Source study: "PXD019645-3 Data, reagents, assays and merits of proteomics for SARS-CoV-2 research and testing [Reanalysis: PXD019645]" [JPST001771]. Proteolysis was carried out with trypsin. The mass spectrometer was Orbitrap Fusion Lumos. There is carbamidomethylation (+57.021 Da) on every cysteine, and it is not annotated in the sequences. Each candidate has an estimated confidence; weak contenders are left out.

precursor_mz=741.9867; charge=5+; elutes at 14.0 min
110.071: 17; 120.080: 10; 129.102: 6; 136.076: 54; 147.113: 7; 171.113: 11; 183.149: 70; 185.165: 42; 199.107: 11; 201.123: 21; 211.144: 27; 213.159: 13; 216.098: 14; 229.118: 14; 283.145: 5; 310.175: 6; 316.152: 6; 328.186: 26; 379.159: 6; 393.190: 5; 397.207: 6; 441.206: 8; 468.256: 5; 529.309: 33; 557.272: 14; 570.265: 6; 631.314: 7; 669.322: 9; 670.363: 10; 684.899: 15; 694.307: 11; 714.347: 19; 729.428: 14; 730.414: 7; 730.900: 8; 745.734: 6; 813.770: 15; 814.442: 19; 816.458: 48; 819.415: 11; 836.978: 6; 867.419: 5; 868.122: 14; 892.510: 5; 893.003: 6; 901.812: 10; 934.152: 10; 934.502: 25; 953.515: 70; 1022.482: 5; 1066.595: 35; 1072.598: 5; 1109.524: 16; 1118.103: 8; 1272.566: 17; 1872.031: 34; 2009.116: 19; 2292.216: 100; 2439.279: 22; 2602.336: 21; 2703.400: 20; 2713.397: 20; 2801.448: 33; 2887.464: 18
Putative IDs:
#1 VIDLSQYSPTYFGPEHAQVLSGHLLHSSLPGLSR (prob. 99%)
Modifications: none
Chemical formula: C168H257N45O50
Error: +0.5 ppm
Intensity explained: 76%
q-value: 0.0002
Neutral mass: 3704.897 Da
Ions assigned: 529.309 (y5); 729.428 (y7); 816.458 (y8); 953.515 (y9); 1066.595 (y10); 730.900 (y14++); 836.978 (y16++); 1872.031 (y18); 2009.116 (y19); 670.363 (y19+++); 1118.103 (y21++); 745.734 (y21+++); 2292.216 (y22); 2439.279 (y23); 813.770 (y23+++); 2602.336 (y24); 868.122 (y24+++); 2703.400 (y25); 901.812 (y25+++); 934.152 (y26+++); 2887.464 (y27); 213.159 (b2); 328.186 (b3); 819.415 (b7); 468.256 (y9-H2O++); 310.175 (b3-H2O); 185.165 (a2); 171.113 (internal-GL); 183.149 (internal-LP-CO); 199.107 (internal-PT); 201.123 (internal-LS); 211.144 (internal-LP); 216.098 (internal-SQ); 229.118 (internal-ID); 316.152 (internal-DLS); 379.159 (internal-SQY); 110.071 (imm(H)); 120.080 (imm(F)); 136.076 (imm(Y))